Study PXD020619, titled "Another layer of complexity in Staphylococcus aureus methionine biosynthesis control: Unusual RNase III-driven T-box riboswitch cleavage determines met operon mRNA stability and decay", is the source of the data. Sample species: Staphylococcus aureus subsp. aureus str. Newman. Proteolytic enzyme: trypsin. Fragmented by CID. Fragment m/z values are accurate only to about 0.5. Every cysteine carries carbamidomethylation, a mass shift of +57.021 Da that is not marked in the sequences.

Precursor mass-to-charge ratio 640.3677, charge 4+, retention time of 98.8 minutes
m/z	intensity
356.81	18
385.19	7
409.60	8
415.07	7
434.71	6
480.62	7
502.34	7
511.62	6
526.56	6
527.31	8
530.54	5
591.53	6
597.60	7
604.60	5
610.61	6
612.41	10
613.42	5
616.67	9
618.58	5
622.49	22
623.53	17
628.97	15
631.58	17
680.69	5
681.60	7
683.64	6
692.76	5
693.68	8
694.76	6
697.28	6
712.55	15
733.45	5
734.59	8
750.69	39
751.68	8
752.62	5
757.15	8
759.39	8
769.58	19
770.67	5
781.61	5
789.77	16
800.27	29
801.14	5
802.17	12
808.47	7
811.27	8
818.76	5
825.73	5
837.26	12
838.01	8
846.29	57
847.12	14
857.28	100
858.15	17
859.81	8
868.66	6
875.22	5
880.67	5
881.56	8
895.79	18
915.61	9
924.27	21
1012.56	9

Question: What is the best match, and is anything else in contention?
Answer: FK[Label:13C(6)15N(2)]YAQSLNVNAHPVIVGPITFVK[Label:13C(6)15N(2)] (high)

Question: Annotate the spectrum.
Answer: 356.81 (y6²⁺), 502.34 (y4), 616.67 (b17³⁺), 693.68 (y13²⁺), 712.55 (y6), 733.45 (b6), 750.69 (y14²⁺), 759.39 (y21³⁺), 769.58 (y7), 770.67 (y7 isotope), 789.77 (b14²⁺), 800.27 (y15²⁺), 837.26 (b15-H2O²⁺), 846.29 (b15²⁺), 857.28 (y16²⁺), 868.66 (y8), 895.79 (b16²⁺), 924.27 (b17²⁺)